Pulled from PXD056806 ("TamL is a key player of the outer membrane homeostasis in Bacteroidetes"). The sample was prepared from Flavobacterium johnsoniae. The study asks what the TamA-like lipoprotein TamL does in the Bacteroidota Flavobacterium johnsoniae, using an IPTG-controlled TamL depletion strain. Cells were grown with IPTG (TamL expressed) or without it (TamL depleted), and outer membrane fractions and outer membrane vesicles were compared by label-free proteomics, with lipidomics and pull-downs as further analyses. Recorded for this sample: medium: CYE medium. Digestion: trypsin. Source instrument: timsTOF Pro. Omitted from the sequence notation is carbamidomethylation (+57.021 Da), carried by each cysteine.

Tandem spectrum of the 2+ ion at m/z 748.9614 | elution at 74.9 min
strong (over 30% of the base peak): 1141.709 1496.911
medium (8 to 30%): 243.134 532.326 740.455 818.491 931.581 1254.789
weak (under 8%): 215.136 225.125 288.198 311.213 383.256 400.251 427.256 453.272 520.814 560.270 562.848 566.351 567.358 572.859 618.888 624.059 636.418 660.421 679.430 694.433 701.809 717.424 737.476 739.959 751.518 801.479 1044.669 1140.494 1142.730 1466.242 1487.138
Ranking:
  EILPLLGTKPFIR | 99%
Mods: none | Elemental formula: C72H121N17O17 | Precursor mass error: -2.9 ppm | Intensity explained: 64% | Bond coverage: 8 of 12 | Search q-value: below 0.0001 | Measured neutral mass: 1495.908 Da
Identified fragments:
- a2, 215.136
- b2-H2O, 225.125
- b2, 243.134
- y2, 288.198
- b4, 453.272
- y4, 532.326
- y10-NH3++, 562.848
- b5, 566.351
- y11-H2O++, 618.888
- y5, 660.421
- b6, 679.430
- precursor-H2O++, 739.959
- precursor-NH3++, 740.455
- y7, 818.491
- y8, 931.581
- y9, 1044.669
- y10, 1141.709
- y11, 1254.789